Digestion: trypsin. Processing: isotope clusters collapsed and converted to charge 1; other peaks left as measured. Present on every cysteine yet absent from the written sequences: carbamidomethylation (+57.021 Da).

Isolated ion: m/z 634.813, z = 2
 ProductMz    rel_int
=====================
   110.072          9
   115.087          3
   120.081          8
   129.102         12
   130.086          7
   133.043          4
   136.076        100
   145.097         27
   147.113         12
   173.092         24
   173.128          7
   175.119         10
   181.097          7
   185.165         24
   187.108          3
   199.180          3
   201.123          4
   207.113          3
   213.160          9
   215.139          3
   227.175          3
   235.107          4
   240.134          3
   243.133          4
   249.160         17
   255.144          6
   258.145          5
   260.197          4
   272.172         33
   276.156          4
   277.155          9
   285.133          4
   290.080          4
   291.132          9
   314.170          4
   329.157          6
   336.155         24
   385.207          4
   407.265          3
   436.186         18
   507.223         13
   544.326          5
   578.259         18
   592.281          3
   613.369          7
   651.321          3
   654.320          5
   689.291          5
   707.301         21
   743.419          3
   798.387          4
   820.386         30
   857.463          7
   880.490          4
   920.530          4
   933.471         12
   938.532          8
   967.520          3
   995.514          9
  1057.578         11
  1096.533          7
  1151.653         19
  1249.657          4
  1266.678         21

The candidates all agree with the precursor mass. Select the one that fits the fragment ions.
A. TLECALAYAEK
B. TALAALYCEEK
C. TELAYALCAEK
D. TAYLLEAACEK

Best fit: D
Looking at matched b and y ions, we get 3 for A, 4 for B, 3 for C and 11 for D.

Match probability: 0.99
Peak identities: imm(Y) = 136.076 | y7+ = 820.386 | a2+ = 145.097 | b3+ = 336.155 | b2+ = 173.092 | y6+ = 707.301 | y5+ = 578.259 | y3+ = 436.186 | internal YL-CO = 249.160 | y4+ = 507.223 | y8+ = 933.471 | y1-H2O+ = 129.102 | y1+ = 147.113 | internal YL = 277.155 | y1-NH3+ = 130.086 | y9+ = 1096.533 | y2-H2O+ = 258.145 | y6-H2O+ = 689.291 | internal LEA = 314.170 | internal CE = 290.080 | imm(C(cam)) = 133.043 | y2+ = 276.156 | internal LE = 243.133 | internal AY = 235.107 | internal LEAA = 385.207 | internal LE-CO = 215.139 | internal LL-CO = 199.180 | internal AY-CO = 207.113 | internal LL = 227.175